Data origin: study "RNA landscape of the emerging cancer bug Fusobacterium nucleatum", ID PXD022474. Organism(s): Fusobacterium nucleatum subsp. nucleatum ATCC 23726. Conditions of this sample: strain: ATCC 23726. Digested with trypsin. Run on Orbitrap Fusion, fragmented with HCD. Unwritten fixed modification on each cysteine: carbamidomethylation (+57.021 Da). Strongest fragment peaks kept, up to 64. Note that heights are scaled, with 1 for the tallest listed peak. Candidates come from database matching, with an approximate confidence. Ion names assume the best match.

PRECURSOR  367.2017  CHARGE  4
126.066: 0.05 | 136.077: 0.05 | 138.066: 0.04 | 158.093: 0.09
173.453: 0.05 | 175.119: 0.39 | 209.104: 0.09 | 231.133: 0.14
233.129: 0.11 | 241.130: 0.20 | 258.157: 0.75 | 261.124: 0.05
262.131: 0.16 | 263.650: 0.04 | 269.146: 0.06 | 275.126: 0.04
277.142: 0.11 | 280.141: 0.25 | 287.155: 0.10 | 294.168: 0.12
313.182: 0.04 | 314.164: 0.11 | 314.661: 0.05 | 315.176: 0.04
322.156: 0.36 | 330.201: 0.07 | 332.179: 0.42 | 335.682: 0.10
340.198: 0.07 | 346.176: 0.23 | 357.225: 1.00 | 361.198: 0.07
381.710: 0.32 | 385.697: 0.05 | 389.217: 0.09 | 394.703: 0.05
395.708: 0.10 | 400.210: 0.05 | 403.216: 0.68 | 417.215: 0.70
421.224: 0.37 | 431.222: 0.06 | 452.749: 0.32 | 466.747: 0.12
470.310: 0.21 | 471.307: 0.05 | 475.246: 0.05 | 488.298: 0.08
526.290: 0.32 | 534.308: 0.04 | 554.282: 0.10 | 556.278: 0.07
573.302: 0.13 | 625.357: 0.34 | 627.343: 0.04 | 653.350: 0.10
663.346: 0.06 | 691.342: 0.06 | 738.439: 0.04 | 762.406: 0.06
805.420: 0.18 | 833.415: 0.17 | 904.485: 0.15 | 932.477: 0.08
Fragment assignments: 357.225 y(3)-CH4SO | 258.157 y(2)-CH4SO | 417.215 b(7)^2 | 403.216 y(3)-H2O | 175.119 y(1) | 421.224 y(3) | 322.156 y(2) | 280.141 b(3) | 470.310 y(4)-CH4SO | 805.420 a(7) | 833.415 b(7) | 262.131 b(3)-H2O | 573.302 b(5) | 466.747 b(8)^2 | 554.282 internal HRPY | 287.155 b(5)^2 | 335.682 b(6)^2 | 209.104 b(4)^2 | 158.093 y(1)-NH3 | 556.278 b(5)-NH3 | 136.077 immonium Y | 534.308 y(4)
Leading candidate: AAHHRPYVIVM[+15.9949]R [0.99]
PTMs: oxidation on M11
Calculated mass: 1464.7772 Da
Precursor error: +0.3 ppm
Share of listed intensity explained: 57%
Bond coverage: 9 of 11
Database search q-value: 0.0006
Taxon: Fusobacterium nucleatum
Precursor neutral mass: 1464.778 Da